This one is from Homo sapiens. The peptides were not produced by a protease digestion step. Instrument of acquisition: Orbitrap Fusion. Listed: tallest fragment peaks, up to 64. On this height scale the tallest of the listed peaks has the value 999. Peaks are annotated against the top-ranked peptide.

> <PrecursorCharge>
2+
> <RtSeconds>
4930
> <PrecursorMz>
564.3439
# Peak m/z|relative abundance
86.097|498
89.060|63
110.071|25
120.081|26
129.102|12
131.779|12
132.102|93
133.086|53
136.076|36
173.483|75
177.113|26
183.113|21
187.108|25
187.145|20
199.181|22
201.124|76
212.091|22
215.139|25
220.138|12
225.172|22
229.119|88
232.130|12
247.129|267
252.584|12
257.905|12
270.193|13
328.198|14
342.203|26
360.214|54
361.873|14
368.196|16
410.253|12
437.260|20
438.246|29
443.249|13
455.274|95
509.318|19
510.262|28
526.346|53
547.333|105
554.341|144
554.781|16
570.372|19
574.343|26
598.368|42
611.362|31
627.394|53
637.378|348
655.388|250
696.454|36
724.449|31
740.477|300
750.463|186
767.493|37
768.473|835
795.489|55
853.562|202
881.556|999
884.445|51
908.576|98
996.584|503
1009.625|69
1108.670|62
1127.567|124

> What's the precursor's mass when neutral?
A neutral mass of 1126.673 Da follows from (m/z − 1.00728) × 2.

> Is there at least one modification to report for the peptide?
None to report.

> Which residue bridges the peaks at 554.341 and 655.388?
Gap 101.047: threonine (T), residue mass 101.048.

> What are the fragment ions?
132.102 [y1 +L]; 247.129 [y2 +D]; 360.214 [y3 +I]; 574.343 [y5 +TL]; 270.193 [b2 +RI]; 455.274 [b4 +AN]; 554.341 [b5 +V]; 655.388 [b6 +T]; 328.198 [b6++]; 768.473 [b7 +L]; 881.556 [b8 +I]; 996.584 [b9 +D]; 229.119 [y2-H2O]; 342.203 [y3-H2O]; 437.260 [b4-H2O]; 438.246 [b4-NH3]; 637.378 [b6-H2O]; 750.463 [b7-H2O]; 526.346 [a5]; 627.394 [a6]; 740.477 [a7]; 853.562 [a8]; 183.113 [VT-H2O internal]; 187.145 [TL-CO internal]; 201.124 [VT internal]; 215.139 [TL internal]; 443.249 [TLID internal]; 86.097 [immonium L/I]

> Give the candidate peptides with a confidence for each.
RIANVTLIDL
Certainty: 99%

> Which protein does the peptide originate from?
Lysine-specific demethylase 2A (KDM2A, Q9Y2K7), residues 1117 to 1126.

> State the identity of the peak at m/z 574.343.
Ion: y5. m/z: 574.343. Corresponds to the last 5 residues (TLIDL), charge 1+.

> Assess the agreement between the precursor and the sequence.
theoretical_mz=564.3428; error=+2.0 ppm.

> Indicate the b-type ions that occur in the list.
b2, b4, b5, b6, b7, b8 and b9.